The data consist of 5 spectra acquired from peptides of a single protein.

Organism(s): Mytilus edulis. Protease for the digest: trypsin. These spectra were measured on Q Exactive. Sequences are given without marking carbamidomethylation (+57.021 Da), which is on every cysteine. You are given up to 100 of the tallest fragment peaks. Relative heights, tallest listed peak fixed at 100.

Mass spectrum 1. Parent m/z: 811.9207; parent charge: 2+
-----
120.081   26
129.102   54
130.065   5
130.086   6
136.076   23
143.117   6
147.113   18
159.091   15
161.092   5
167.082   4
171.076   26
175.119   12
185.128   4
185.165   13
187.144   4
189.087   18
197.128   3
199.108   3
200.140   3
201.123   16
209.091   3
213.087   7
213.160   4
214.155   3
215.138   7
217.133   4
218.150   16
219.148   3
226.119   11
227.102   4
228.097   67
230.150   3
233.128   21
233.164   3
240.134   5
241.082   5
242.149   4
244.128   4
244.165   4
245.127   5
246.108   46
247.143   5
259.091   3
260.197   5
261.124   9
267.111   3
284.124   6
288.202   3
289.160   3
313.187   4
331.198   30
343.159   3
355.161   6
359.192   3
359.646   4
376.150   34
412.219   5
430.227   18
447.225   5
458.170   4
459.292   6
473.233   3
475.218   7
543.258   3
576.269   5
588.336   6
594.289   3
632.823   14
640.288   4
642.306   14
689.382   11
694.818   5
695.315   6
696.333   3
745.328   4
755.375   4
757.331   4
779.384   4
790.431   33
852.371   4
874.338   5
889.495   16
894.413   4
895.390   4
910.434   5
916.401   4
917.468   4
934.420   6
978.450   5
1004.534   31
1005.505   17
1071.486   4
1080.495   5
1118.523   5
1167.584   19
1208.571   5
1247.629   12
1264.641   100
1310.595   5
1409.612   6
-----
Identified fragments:
y1-H2O 129.102
y1-NH3 130.086
imm. Y 136.076
y1 147.113
a2 161.092
b2-H2O 171.076
int AL 185.128
b2 189.087
int VT 201.123
b3-H2O 228.097
int PY-CO 233.128
b3 246.108
y2 260.197
int PY 261.124
int QAL 313.187
a4 331.198
b4 359.192
int PYD 376.150
y4 459.292
int PYDV 475.218
int PYDVT 576.269
y5 588.336
y11 2+ 632.823
y6 689.382
y7 790.431
y8 889.495
y10 1167.584
y11 1264.641
Putative peptide: TSGLPYDVTTEQALK, 0.99

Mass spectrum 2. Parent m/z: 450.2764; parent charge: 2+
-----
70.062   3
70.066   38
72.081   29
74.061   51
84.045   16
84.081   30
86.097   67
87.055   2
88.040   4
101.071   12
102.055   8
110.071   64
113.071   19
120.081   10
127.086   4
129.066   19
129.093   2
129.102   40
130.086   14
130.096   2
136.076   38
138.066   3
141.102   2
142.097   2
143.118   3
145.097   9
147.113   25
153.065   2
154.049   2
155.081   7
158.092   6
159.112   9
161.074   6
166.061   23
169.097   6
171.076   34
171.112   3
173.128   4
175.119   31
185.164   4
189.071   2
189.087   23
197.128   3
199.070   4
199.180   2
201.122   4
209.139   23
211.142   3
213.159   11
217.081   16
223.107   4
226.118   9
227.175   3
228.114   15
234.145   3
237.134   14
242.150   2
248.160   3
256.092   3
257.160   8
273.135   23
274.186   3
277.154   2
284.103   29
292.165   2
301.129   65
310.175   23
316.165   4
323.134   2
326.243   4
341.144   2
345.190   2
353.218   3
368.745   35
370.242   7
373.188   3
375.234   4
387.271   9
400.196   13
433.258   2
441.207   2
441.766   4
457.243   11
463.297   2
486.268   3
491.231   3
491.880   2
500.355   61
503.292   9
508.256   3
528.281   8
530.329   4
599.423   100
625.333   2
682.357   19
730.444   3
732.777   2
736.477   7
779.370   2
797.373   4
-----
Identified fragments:
imm. V 72.081
imm. L/I 86.097
imm. H 110.071
imm. Y 136.076
y1-NH3 158.092
y1 175.119
int VL-CO 185.164
int LL-CO 199.180
int HV-CO 209.139
int VL 213.159
int LL 227.175
int HV 237.134
y2-NH3 257.160
a2 273.135
y2 274.186
b2 301.129
int VLL 326.243
y6 2+ 368.745
y3-NH3 370.242
y3 387.271
b3 400.196
prec-NH3 2+ 441.766
y4 500.355
y5 599.423
y6 736.477
Putative peptide: YHVLLVR, 0.99
Likely co-fragmented peptide: TDGPAFYK [z=2] - y1 147.113, b2 217.081, y2 310.175, y3 457.243, y4 528.281, y5 625.333, y6 682.357

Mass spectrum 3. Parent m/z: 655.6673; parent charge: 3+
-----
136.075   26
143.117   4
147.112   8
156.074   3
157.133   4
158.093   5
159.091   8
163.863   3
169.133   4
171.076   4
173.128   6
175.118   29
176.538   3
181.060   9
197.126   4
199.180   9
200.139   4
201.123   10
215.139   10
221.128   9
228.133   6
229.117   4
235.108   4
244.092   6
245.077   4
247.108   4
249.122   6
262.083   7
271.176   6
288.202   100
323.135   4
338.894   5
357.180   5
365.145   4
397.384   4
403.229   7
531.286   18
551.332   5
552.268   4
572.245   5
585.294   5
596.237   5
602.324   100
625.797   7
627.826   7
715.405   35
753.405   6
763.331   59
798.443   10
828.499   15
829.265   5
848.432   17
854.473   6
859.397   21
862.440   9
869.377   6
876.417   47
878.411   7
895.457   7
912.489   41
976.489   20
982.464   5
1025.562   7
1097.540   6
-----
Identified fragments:
imm. Y 136.075
y1-NH3 158.093
y1 175.118
int IN-CO 200.139
int DI-CO 201.123
int IN 228.133
int DI 229.117
int QD 244.092
int NM[Oxidation] 262.083
y2-NH3 271.176
y2 288.202
y3 403.229
y4 531.286
b9 2+ 552.268
y5-NH3 585.294
y5 602.324
b10 2+ 625.797
y6 715.405
b6 763.331
y7-CH4SO 798.443
b7-NH3 859.397
y7 862.440
b7 876.417
y8-CH4SO 912.489
y8 976.489
y9-CH4SO 1025.562
Putative peptide: KNNYQDIINM[Oxidation]IAQDIR, 0.99

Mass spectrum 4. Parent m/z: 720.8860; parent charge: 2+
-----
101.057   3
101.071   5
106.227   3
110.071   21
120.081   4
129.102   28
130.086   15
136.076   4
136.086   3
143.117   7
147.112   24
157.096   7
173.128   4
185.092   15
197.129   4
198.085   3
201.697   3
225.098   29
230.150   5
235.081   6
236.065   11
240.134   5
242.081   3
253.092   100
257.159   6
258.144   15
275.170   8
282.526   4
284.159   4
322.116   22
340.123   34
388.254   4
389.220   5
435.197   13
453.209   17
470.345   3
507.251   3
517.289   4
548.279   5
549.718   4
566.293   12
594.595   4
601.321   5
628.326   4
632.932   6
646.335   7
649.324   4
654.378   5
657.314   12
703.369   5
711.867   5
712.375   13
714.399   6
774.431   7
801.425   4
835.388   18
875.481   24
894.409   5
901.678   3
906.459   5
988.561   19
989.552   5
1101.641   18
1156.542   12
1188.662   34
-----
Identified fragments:
imm. Q 101.071
imm. H 110.071
y1-H2O 129.102
y1-NH3 130.086
y1 147.112
a2 225.098
int TK 230.150
b2-H2O 235.081
b2 253.092
y2-H2O 257.159
y2-NH3 258.144
y2 275.170
b3-H2O 322.116
b3 340.123
y3 388.254
b7-H2O 2+ 389.220
b4-H2O 435.197
b4 453.209
y4 517.289
b5-H2O 548.279
b5 566.293
y5-H2O 628.326
y5 646.335
b6-H2O 649.324
y11-H2O 2+ 654.378
prec-H2O 2+ 711.867
prec-NH3 2+ 712.375
y6 774.431
y7 875.481
b8-H2O 906.459
y8 988.561
y9 1101.641
y10 1188.662
Putative peptide: DHSLLTKEEIQK, 0.99

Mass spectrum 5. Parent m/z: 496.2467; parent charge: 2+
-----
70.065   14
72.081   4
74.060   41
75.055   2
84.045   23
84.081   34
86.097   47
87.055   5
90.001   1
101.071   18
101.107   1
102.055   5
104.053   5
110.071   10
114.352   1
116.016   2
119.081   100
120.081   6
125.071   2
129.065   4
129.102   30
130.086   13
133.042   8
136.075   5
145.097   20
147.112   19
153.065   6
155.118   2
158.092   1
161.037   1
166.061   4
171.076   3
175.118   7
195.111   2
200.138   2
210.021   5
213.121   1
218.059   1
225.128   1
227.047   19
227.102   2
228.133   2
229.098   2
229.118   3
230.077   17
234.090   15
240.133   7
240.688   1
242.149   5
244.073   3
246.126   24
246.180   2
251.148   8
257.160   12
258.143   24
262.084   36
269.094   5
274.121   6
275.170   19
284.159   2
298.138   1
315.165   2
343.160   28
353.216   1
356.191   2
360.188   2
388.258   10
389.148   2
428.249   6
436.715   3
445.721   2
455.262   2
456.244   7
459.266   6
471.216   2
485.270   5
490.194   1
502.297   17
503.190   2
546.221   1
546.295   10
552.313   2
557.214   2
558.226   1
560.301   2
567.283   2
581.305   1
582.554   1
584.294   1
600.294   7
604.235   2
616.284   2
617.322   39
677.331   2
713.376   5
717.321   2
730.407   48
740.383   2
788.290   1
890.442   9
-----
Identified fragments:
a1 74.060
imm. Q-NH3 84.045
imm. K-NH3 84.081
imm. L/I 86.097
imm. N 87.055
imm. Q 101.071
imm. K 101.107
y1-H2O 129.102
y1-NH3 130.086
imm. C(cam) 133.042
y1 147.112
int NL-CO 200.138
int NL 228.133
int ID 229.118
int DN 230.077
a2 234.090
int LQ 242.149
b2-H2O 244.073
int CI-CO 246.126
y2-H2O 257.160
y2-NH3 258.143
b2 262.084
int CI 274.121
y2 275.170
int IDN 343.160
int NLQ 356.191
y3 388.258
int CID 389.148
y7-H2O 2+ 436.715
y7 2+ 445.721
int IDNL 456.244
int DNLQ 471.216
y4-NH3 485.270
b4 490.194
y4 502.297
int CIDN 503.190
y5-NH3 600.294
b5 604.235
y5 617.322
y6-NH3 713.376
b6 717.321
y6 730.407
y7 890.442
Putative peptide: TCIDNLQK, 0.99

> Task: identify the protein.
Ras GTPase-activating-like protein IQGAP1,Ras GTPase-activating-like protein IQGAP3,Ras GTPase-activating-like protein IQGAP2 (MEDL_30399, A0A8S3S8P5).

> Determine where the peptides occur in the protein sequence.
YHVLLVR (388-394), DHSLLTKEEIQK (507-518), TSGLPYDVTTEQALK (892-906), KNNYQDIINMIAQDIR (1246-1261), TCIDNLQK (1304-1311).

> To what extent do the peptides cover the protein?
They cover 58 of 1441 residues (4%).